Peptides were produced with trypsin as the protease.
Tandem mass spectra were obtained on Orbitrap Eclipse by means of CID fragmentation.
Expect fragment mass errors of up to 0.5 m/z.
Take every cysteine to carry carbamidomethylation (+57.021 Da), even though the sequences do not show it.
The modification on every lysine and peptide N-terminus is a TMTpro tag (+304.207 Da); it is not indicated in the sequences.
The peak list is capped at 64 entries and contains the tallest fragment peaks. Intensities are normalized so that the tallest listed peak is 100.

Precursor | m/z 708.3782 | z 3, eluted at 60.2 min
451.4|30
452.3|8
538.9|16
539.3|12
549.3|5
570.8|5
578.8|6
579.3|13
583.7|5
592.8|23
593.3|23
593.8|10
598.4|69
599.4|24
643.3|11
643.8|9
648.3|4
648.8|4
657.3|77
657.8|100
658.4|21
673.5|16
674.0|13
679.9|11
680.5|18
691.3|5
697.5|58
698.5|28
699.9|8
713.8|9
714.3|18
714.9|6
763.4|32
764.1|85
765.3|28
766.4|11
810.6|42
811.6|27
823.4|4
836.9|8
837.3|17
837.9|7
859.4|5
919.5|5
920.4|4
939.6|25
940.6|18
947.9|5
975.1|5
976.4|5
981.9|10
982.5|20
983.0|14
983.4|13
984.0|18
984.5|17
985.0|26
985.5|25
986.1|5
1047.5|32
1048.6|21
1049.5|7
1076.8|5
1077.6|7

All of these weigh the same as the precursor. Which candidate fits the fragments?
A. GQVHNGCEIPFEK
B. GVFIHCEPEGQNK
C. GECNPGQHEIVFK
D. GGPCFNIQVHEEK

Option: C; peptide: GECNPGQHEIVFK. Matching b and y ions: 4 for A, 3 for B, 16 for C and 4 for D.

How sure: high
Fragment annotation: 451.4 (y1), 452.3 (y1+i), 538.9 (y6^2), 592.8 (b8^2), 598.4 (y2), 599.4 (y2+i), 648.3 (b9-H2O^2), 657.3 (b9^2), 679.9 (y9^2), 697.5 (y3), 698.5 (y3+i), 714.3 (b10^2), 763.4 (b11^2), 765.3 (b4), 766.4 (b4+i), 810.6 (y4), 811.6 (y4+i), 836.9 (b12^2), 919.5 (b6), 939.6 (y5), 940.6 (y5+i), 1047.5 (b7), 1048.6 (b7+i), 1076.8 (y6)